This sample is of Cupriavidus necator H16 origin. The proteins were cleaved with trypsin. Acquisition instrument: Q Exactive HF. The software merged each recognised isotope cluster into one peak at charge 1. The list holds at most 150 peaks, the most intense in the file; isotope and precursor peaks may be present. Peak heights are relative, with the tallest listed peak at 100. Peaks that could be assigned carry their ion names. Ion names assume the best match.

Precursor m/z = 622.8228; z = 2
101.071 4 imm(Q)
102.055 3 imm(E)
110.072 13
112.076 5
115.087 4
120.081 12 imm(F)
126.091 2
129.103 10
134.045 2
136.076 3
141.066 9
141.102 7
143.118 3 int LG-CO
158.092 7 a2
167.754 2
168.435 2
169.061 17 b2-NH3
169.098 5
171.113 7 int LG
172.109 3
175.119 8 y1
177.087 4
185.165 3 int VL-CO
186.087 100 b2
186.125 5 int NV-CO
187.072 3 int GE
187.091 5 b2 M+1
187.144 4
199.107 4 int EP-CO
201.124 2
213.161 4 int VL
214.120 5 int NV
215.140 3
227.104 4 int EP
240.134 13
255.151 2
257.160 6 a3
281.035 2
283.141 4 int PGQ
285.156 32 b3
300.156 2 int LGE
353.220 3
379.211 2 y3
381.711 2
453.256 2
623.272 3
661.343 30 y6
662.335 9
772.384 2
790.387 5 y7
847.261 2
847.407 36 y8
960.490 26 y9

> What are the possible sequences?
ANVLGEPGQGFR (almost certain)

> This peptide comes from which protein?
Acyl-CoA dehydrogenase (H16_B0580, Q0K3P7), residues 222 to 233.

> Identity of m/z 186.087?
m/z 186.087: b2, the first 2 residues (AN), charge 1+.